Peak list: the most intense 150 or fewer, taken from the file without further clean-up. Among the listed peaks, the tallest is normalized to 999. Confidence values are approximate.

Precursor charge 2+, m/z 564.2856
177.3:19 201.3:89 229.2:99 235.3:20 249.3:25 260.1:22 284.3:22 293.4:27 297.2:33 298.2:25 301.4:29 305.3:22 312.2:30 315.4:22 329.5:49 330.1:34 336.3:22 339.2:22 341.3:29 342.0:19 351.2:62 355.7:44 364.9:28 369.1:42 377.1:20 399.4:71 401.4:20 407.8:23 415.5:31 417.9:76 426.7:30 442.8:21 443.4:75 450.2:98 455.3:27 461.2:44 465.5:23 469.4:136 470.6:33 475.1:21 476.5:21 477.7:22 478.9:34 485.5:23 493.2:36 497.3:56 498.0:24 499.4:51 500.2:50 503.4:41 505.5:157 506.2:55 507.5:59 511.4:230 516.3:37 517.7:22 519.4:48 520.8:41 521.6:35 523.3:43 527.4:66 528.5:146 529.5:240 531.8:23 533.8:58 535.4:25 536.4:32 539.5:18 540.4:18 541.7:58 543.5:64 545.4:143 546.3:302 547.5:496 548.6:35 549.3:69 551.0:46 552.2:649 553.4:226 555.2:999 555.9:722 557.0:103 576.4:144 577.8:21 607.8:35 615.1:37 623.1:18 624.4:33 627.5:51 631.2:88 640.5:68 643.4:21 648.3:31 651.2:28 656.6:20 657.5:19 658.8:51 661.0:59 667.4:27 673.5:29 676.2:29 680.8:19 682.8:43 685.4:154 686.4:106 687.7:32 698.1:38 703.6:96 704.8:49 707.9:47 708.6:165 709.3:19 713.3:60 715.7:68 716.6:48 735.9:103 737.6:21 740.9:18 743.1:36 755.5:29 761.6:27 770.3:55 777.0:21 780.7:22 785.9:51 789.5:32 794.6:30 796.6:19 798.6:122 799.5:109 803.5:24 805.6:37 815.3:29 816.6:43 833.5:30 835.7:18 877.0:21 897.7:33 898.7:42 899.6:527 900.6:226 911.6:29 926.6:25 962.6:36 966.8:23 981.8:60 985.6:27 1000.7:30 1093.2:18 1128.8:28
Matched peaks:
685.4: y5
798.6: y6
899.6: y7
450.2: y7++
229.2: b2
443.4: b4
667.4: y5-H2O
312.2: b3-H2O
201.3: a2
555.2: precursor-H2O++
900.6: y7 isotope
Peptide candidates:
1) DLTIEDFFK (90%)
PTMs: none
Calculated monoisotopic mass: 1126.5546 Da
Precursor mass error: +1.8 ppm
Explained intensity: 22%
Bonds covered: 3 of 8
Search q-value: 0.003
Stretches of unproven order: D1-L2, E5-K9

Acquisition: Species sampled: Selaginella moellendorffii. Conditions of this sample: run type: fraction series; material: green tissue; extract: native protein extract, size exclusion chromatography; fraction: SEC fraction 05. Protein cleavage by trypsin. Spectrometer: Orbitrap Fusion Lumos. Low-resolution MS/MS; allow 0.5 m/z on fragment masses.